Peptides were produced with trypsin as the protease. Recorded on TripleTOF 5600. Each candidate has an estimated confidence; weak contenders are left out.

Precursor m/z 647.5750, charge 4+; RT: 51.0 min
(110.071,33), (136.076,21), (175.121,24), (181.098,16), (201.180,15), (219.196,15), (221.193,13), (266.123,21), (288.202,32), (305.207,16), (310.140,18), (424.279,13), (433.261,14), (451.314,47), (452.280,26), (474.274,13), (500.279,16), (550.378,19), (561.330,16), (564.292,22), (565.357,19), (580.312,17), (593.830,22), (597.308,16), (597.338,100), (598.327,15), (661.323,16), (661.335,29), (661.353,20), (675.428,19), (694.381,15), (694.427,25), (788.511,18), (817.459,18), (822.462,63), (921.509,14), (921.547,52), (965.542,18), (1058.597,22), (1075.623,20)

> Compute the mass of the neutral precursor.
M = (m/z − 1.00728) × 4 = 2586.271 Da.

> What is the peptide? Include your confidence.
#1 [+304.2054]-FLEQVHQLYDDSFPM[+15.9949]EIR (prob. 0.99)

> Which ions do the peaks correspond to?
175.12,y1
288.20,y2
661.34,y5
452.28,b1
565.36,b2
822.46,b4
921.55,b5
1058.60,b6
593.83,b7^2
500.28,y4-CH4SO
597.34,y5-CH4SO
424.28,a1
110.07,imm H
136.08,imm Y

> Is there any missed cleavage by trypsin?
None present.